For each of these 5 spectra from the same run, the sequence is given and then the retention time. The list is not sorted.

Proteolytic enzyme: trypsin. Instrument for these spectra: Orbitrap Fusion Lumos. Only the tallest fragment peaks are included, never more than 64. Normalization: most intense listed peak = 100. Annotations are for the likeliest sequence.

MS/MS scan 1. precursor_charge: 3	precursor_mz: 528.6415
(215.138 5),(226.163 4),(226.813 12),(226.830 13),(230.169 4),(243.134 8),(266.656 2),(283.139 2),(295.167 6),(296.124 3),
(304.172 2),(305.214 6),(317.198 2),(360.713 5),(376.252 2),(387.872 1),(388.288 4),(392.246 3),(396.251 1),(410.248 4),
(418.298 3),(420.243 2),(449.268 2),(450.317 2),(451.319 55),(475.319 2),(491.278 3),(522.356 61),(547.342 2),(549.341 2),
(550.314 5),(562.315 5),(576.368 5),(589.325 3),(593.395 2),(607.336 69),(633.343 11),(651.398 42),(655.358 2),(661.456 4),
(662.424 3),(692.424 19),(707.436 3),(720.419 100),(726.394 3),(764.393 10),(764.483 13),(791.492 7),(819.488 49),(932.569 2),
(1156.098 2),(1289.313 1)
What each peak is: 226.16: y1^2+ | 305.21: whole tag | 392.25: a1 | 420.24: b1 | 451.32: y1 | 491.28: b2 | 522.36: y2 | 562.32: b3 | 576.37: y3-NH3 | 593.40: y3 | 707.44: y4 | 764.39: b5
Peptide matches:
#1 (+304.21)-DAAAMINAAK(+304.21) (prob. 0.99)
RT: 61.5 min

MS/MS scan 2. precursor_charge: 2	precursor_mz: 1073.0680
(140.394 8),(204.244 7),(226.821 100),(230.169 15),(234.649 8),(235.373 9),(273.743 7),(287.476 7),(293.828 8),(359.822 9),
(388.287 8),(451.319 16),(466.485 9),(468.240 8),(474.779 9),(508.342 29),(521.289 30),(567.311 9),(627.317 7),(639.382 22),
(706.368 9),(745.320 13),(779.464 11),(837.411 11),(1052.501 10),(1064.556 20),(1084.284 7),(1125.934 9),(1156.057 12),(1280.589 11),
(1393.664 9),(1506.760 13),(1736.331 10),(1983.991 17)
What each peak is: 451.32: y1 | 508.34: y2 | 521.29: b2 | 639.38: y3 | 706.37: b4 | 837.41: b5 | 1052.50: b7 | 1064.56: parent-NH3^2+ | 1280.59: b9 | 1393.66: b10 | 1506.76: b11
Peptide matches:
#1 (+304.21)-TDGQMTNNNLLMGK(+304.21) (prob. 0.99)
RT: 65.3 min

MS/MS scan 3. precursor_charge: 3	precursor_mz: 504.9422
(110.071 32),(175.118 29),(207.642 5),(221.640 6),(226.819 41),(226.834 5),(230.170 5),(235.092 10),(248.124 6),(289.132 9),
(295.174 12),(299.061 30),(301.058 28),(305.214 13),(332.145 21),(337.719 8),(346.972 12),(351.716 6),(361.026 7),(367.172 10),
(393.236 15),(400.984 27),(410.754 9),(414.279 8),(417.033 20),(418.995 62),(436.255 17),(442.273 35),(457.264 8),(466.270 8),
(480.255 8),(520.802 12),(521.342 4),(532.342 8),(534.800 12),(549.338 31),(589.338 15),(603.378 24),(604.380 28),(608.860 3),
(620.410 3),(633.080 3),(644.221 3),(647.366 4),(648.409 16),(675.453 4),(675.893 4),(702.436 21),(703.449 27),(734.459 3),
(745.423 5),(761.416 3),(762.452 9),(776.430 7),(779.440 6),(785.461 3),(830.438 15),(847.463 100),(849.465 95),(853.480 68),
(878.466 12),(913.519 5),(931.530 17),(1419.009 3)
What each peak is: 110.07: imm H | 221.64: b1^2+ | 235.09: y2 | 295.17: b2^2+ | 305.21: whole tag | 332.15: y3 | 351.72: b3^2+ | 367.17: internal TQH | 393.24: b4-H2O^2+ | 414.28: a1 | 442.27: b1 | 457.26: b5-H2O^2+ | 466.27: b5^2+ | 480.26: internal ITQH | 534.80: b6^2+ | 589.34: b2 | 785.46: b4-H2O | 913.52: b5-H2O | 931.53: b5
Peptide matches:
#1 (+304.21)-HFITQHLPTD (prob. 0.99)
RT: 53.4 min

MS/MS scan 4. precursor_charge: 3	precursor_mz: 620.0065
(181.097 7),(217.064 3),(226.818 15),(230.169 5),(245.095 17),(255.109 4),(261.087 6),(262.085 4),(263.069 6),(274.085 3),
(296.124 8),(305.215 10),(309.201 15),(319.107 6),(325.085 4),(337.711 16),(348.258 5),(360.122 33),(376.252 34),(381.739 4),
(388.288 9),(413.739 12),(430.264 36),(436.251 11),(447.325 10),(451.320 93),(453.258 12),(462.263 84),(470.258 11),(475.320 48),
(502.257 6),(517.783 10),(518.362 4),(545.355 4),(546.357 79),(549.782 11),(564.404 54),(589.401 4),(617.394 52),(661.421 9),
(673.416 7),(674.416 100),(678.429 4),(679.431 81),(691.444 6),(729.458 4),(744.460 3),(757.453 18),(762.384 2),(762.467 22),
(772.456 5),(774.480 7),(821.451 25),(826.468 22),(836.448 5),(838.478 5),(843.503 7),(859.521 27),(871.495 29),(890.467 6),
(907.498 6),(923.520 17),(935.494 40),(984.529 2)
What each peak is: 245.10: internal PM(+15.99) | 262.09: internal M(+15.99)N | 263.07: internal M(+15.99)D | 305.22: whole tag | 319.11: internal GM(+15.99)N | 348.26: a1 | 360.12: internal PM(+15.99)D | 376.25: b1 | 381.74: y4-CH4SO^2+ | 413.74: y4^2+ | 430.26: y5-CH4SO^2+ | 447.33: a2 | 451.32: y1 | 453.26: y5-H2O^2+ | 462.26: y5^2+ | 475.32: b2 | 518.36: a3 | 546.36: b3 | 564.40: y2 | 589.40: a4 | 617.39: b4 | 661.42: y3-H2O | 674.42: b5 | 679.43: y3 | 757.45: b6-CH4SO | 762.47: y4-CH4SO | 821.45: b6 | 826.47: y4 | 859.52: y5-CH4SO | 871.50: b7-CH4SO | 907.50: a7 | 923.52: y5 | 935.49: b7
Peptide matches:
#1 (+304.21)-AVAAGM(+15.99)NPM(+15.99)DLK(+304.21) (prob. 0.99)
RT: 51.4 min

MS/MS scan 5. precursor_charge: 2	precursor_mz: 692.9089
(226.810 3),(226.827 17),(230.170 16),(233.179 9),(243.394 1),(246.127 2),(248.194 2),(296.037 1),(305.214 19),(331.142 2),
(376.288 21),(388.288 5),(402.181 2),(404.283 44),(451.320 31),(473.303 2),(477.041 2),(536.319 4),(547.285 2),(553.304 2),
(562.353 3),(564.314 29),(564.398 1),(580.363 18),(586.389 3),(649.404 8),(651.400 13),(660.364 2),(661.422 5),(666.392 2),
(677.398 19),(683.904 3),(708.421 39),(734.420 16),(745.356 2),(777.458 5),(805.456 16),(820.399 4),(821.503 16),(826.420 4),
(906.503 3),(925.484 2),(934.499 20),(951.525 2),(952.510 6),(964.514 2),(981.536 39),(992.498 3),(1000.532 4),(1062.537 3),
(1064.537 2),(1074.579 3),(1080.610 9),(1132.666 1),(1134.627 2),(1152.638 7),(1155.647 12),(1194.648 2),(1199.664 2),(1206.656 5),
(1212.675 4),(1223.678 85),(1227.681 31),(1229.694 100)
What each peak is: 305.21: whole tag | 331.14: internal C(+57.02)LG | 376.29: a1 | 402.18: internal C(+57.02)LGA | 404.28: b1 | 451.32: y1 | 536.32: a2 | 562.35: y2-H2O | 564.31: b2 | 580.36: y2 | 649.40: a3 | 651.40: y3 | 677.40: b3 | 683.90: parent-H2O^2+ | 708.42: y4 | 734.42: b4 | 777.46: a5 | 805.46: b5 | 821.50: y5 | 906.50: a6 | 934.50: b6 | 964.51: y6-NH3 | 981.54: y6
Peptide matches:
#1 (+304.21)-VC(+57.02)LGAEK(+304.21) (prob. 0.99)
RT: 54.2 min